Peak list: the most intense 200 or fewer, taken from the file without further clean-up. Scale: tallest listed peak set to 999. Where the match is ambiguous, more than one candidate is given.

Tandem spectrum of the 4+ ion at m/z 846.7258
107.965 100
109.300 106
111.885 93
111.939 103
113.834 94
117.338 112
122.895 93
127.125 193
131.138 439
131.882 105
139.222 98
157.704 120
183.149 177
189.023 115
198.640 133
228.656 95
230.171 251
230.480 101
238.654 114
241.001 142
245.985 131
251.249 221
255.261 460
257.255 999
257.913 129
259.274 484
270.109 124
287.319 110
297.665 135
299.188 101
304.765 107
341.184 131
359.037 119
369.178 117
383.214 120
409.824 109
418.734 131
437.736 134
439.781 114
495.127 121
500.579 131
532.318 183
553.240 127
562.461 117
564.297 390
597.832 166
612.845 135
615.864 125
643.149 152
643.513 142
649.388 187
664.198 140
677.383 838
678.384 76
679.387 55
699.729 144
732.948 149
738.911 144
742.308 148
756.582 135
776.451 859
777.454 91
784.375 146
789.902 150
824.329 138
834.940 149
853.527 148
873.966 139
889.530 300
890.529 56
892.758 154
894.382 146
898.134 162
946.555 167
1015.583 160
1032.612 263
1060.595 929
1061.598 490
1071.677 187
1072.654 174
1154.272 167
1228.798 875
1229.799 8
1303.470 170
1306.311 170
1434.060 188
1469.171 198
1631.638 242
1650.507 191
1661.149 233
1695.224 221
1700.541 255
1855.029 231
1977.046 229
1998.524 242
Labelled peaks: [(1228.798, "y7"), (564.297, "b3"), (677.383, "b4"), (776.451, "b5"), (889.530, "b6"), (946.555, "b7"), (1060.595, "b8"), (649.388, "a4"), (270.109, "internal PDG"), (369.178, "internal PDGV"), (230.171, "intact tag"), (127.125, "reporter"), (131.138, "reporter"), (678.384, "b4 13C"), (679.387, "b4 13C2"), (777.454, "b5 13C"), (890.529, "b6 13C"), (1061.598, "b8 13C"), (1229.799, "y7 13C")]
Sequences that fit:
  (+229.16)-GYNIVLGNPDGVNPLSGGSDPGILDK(+229.16)K(+229.16) | 0.90
Formula: C142[13C]12H250N35[15N]3O46; Monoisotopic mass: 3382.8705 Da; Intensity explained: 34%; Backbone bonds with an ion: 7 of 26; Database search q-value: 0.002; Protein match: MACPF domain-containing protein (MGAL_10B031320, A0A8B6CM93); Location: 26-52; Precursor neutral mass: 3382.874 Da; Order not shown by the fragments: G1-N3, P9-D20, P21-K27

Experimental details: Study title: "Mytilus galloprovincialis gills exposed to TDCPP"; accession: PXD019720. The sample material stems from Mytilus galloprovincialis. The sample: run type: fraction series; material: gills; mixed conditions: control, solvent control (acetone) and TDCPP 10 µg/L at 7 and 28 days; extract: high pH reversed-phase peptide fraction; fraction: fraction 6. Digestion enzyme: trypsin. Note that the instrument was LTQ Orbitrap Elite.